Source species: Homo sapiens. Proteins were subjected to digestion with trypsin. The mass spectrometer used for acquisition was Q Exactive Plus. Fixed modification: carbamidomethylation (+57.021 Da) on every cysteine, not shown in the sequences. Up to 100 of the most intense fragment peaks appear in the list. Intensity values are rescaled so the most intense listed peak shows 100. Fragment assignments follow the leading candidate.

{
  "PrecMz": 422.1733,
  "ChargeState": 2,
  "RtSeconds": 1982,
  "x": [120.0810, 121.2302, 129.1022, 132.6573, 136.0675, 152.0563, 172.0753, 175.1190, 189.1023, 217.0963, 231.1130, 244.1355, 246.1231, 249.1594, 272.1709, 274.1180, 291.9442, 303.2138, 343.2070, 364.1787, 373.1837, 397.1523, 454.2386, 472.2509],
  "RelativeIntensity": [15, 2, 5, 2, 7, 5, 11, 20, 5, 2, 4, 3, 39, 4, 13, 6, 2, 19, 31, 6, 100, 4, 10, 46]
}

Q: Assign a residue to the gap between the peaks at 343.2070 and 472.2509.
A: That is a gap of 129.0439, so it matches glutamate (E) (residue mass 129.0426).

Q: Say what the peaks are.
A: 175.1190 [y1 +R] | 272.1709 [y2 +P] | 343.2070 [y3 +A] | 472.2509 [y4 +E] | 454.2386 [y4-H2O] | 274.1180 [b3-H3PO4] | 373.1837 [parent-H3PO4++] | 120.0810 [Imm-F]

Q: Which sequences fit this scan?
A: GS(ph)FEAPR
Estimated confidence: firm
Alternatives: none

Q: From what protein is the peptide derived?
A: LIM domain-containing protein ajuba (AJUBA, Q96IF1), residues 78 to 84.

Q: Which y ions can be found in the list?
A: y1, y2, y3 and y4.

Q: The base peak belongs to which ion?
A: The ion observed at m/z 373.1837 is parent-H3PO4++. It represents the whole peptide after loss of phosphoric acid.